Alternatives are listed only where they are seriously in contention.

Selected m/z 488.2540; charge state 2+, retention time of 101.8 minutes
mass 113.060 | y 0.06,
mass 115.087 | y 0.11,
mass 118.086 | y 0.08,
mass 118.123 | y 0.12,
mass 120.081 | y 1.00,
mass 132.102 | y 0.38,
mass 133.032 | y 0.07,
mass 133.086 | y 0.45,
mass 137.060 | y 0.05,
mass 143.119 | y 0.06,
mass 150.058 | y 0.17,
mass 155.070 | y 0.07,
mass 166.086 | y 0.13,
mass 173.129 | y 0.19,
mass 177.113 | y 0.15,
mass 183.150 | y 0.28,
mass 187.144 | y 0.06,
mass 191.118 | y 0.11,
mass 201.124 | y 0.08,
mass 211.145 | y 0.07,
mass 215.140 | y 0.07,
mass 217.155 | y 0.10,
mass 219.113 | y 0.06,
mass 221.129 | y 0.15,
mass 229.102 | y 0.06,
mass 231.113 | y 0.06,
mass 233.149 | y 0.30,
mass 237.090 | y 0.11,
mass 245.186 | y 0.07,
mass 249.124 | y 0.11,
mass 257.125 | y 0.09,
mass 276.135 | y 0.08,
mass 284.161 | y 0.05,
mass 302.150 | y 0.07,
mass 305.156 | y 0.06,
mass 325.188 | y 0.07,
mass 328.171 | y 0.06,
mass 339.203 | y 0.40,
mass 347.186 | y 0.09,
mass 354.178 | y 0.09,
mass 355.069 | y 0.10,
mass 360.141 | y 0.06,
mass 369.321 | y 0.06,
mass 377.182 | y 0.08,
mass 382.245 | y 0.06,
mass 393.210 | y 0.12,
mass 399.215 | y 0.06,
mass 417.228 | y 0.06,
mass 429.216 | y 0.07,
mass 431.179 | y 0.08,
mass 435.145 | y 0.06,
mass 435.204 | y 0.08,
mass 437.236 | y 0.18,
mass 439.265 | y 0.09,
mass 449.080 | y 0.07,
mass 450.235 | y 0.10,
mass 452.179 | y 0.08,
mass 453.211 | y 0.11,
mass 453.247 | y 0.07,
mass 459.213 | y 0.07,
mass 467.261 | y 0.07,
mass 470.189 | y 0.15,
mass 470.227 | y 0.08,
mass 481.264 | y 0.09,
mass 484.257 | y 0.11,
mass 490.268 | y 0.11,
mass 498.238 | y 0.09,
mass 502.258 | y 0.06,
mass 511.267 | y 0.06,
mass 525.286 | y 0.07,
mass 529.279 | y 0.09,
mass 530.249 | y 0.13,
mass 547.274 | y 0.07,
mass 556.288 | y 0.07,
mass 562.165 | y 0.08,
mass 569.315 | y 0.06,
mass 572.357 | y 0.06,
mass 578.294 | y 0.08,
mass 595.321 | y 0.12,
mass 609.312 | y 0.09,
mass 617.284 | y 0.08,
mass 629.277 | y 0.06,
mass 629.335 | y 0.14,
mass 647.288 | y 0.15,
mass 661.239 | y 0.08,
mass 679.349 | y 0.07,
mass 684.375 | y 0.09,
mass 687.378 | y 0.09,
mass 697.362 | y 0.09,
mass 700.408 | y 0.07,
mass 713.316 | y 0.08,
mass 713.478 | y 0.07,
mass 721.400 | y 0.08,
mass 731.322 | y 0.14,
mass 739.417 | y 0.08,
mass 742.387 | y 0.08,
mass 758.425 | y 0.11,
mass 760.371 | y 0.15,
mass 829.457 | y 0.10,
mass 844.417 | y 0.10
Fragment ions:
y1	132.10
y2	245.19
b4	431.18
b5	530.25
b6	617.28
b7-H2O	713.32
b7	731.32
b8	844.42
First choice: APMMVSNIL, probability 90%
Explained intensity: 10%; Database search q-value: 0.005; Residues the ladder does not order: A1-M4
Likely interfering peptide: AANPIQFTL (2+), giving y2 233.15, b3 257.13, b4 354.18, b5 467.26, b6 595.32, b7 742.39

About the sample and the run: The sample was taken from Homo sapiens. Sample details: material: primary tumor tissue (rectum); clinical group: rectum adenocarcinoma; extract: HLA class I peptides (W6/32 immunoprecipitation). These peptides were analyzed without prior protease digestion. Tandem mass spectra were obtained on Orbitrap Ascend.